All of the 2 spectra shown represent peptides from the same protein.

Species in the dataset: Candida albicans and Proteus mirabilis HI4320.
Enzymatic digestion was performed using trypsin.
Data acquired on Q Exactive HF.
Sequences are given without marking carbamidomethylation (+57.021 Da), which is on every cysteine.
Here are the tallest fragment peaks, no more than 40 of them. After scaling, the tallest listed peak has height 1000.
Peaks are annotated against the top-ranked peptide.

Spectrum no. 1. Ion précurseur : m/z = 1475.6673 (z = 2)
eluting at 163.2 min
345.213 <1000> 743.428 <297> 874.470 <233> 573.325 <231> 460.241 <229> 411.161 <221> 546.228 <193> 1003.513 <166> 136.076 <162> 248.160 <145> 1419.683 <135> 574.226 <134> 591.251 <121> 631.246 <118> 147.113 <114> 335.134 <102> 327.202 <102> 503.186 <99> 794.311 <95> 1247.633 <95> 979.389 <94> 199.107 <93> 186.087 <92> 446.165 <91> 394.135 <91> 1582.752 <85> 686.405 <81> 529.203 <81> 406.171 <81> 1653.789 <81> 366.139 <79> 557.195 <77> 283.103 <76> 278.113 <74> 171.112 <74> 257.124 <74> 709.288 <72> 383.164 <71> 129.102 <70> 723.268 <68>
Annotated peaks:
y1-H2O	129.102
imm(Y)	136.076
y1	147.113
int GI	171.112
int GQ	186.087
int PT	199.107
y2	248.160
b3	257.124
int NY	278.113
y3-H2O	327.202
int GNY	335.134
y3	345.213
int GYNA	406.171
b5-NH3	411.161
y4	460.241
y5	573.325
b6-NH3	574.226
b6	591.251
b7-NH3	631.246
y6	686.405
y7	743.428
b8-NH3	794.311
y8	874.470
b10-NH3	979.389
y9	1003.513
y11	1247.633
y13	1419.683
y14	1582.752
y15	1653.789
Interpretation: AGQGNYGYNAATEAYGDMIEMGILDPTK (99%)

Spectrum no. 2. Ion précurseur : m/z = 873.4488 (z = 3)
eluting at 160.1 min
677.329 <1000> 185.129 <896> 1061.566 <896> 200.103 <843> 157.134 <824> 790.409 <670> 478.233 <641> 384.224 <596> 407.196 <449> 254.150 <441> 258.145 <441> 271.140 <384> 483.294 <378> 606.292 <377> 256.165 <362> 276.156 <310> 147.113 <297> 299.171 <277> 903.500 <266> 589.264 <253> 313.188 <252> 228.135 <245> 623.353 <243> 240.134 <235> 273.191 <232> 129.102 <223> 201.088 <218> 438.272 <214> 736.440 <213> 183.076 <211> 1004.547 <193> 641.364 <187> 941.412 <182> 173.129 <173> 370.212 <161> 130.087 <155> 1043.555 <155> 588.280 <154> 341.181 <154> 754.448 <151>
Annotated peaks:
y1-H2O	129.102
y1-NH3	130.087
y1	147.113
a2	157.134
b2	185.129
int AQ	200.103
int QV	228.135
b3	256.165
y2-H2O	258.145
int AQA	271.140
y2	276.156
int AQV	299.171
int IAQ	313.188
b4	384.224
y3	407.196
y4	478.233
b5	483.294
y5-H2O	588.280
y5-NH3	589.264
y5	606.292
b7-H2O	623.353
b7	641.364
y6	677.329
b8-H2O	736.440
b8	754.448
y7	790.409
y8	903.500
y9	1004.547
y10-H2O	1043.555
y10	1061.566
Interpretation: AIAQVGTISANSDETVGTLIAQAMEK (99%)

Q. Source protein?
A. Chaperonin GroEL (groEL, B4EXE2, Proteus mirabilis).

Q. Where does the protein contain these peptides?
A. AIAQVGTISANSDETVGTLIAQAMEK (143-168), AGQGNYGYNAATEAYGDMIEMGILDPTK (471-498).

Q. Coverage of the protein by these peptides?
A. Coverage by residue: 54 of 548 (10%).